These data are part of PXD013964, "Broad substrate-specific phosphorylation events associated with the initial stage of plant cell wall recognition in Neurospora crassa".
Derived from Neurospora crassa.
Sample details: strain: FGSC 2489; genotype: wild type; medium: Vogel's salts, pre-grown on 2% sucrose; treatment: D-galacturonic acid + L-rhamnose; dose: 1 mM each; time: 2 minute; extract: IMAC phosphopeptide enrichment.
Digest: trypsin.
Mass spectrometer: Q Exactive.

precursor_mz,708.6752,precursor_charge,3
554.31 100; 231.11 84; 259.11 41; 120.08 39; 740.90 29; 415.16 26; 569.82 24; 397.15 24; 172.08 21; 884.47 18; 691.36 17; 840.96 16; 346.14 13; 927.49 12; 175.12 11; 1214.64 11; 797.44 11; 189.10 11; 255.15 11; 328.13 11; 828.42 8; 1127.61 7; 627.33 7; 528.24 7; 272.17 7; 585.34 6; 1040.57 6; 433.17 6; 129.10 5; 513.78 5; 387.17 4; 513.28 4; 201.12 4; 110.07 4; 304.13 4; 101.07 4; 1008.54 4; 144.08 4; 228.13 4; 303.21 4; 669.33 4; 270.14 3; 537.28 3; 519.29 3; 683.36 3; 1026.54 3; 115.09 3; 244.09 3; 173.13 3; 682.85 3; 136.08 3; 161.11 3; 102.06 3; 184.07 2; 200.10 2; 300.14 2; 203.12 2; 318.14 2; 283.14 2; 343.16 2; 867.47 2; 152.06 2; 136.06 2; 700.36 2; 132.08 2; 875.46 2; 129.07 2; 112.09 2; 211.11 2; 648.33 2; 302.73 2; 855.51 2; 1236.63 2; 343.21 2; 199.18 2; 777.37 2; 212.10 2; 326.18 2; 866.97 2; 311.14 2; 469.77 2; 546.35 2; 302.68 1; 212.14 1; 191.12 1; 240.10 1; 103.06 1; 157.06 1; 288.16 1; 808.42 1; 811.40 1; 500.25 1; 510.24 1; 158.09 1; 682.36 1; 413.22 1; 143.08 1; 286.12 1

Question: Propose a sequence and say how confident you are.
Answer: [Acetyl]-S[Phospho]FSSLVQDLSLRDPNAPR - probable, 95%; alternatively [Acetyl]-SFS[Phospho]SLVQDLSLRDPNAPR - outside chance, 5%
Too few site-determining ions to place the modification firmly.

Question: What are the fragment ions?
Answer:
175.12,y1 +R
272.17,y2 +P
343.21,y3 +A
554.31,y5 +PN
669.33,y6 +D
413.22,y7^2 +R
469.77,y8^2 +L
513.28,y9^2 +S
569.82,y10^2 +L
627.33,y11^2 +D
691.36,y12^2 +Q
740.90,y13^2 +V
797.44,y14^2 +L
840.96,y15^2 +S
884.47,y16^2 +S
158.09,y1-17
255.15,y2-17
326.18,y3-17
1236.63,y11-17
682.36,y12-18^2
682.85,y12-17^2
875.46,y16-18^2
259.11,b2-98
346.14,b3-98
433.17,b4-98
173.13,internal SL-28
201.12,internal SL
212.10,internal PN
228.13,internal VQ
244.09,internal QD
270.14,internal SSL-18
283.14,internal PNA
288.16,internal SSL
343.16,internal VQD
101.07,imm(Q)
112.09,imm(R-17)
120.08,imm(F)
513.78,y9^2+i
683.36,y12-17^2+i